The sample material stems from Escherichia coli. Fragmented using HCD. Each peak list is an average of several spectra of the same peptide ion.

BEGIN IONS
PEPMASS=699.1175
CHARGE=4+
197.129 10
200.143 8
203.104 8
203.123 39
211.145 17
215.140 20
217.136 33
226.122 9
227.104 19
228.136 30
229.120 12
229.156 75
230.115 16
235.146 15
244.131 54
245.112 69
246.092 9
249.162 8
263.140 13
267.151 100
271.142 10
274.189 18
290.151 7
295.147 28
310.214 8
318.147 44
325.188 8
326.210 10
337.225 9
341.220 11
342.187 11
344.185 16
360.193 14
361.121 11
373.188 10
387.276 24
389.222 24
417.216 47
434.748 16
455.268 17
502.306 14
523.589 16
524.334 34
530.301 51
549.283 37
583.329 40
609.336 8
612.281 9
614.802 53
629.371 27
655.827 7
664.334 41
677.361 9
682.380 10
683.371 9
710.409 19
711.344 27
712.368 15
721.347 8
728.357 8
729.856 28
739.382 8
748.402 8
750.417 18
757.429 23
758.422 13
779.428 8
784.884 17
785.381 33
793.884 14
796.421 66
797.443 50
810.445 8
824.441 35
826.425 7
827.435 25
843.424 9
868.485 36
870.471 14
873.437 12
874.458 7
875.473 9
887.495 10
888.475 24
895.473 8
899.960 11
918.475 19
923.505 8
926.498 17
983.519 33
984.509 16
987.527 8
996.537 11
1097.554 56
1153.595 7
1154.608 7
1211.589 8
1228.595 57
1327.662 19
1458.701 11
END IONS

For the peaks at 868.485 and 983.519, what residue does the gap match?
Between the peaks lies a gap of 115.034, matching aspartate (D), for which the residue mass is 115.027.

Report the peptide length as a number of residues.
Length: 23 residues.

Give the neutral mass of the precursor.
By the relation M = (m/z − 1.00728) × 4, M is 2792.441 Da.

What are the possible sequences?
RKFFPGYVLVQMVMNDASWHLVR
How sure: 0.99

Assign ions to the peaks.
1228.595 -> y10, 1097.554 -> y9, 614.802 -> y10^2, 530.301 -> int(PGYVL), 797.443 -> y6, 417.216 -> int(PGYV), 318.147 -> int(PGY), 664.334 -> y11^2, 549.283 -> y9^2, 868.485 -> y7, 524.334 -> y4, 785.381 -> y13-17^2, 983.519 -> y8, 729.856 -> y12^2, 629.371 -> int(PGYVLV), 387.276 -> y3, 1327.662 -> y11, 710.409 -> y5, 274.189 -> y2, 784.884 -> y13-18^2, 434.748 -> y7^2, 984.509 -> y8 13C, 793.884 -> y13^2, 361.121 -> int(MND), 341.220 -> int(LVQ), 1458.701 -> y12, 899.960 -> y15^2, 843.424 -> y14^2, 1211.589 -> y10-17, 721.347 -> y12-17^2, 779.428 -> y6-18, 655.827 -> y11-17^2

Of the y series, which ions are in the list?
y2, y3, y4, y5, y6, y7, y8, y9, y10, y11, y12, y13, y14 and y15.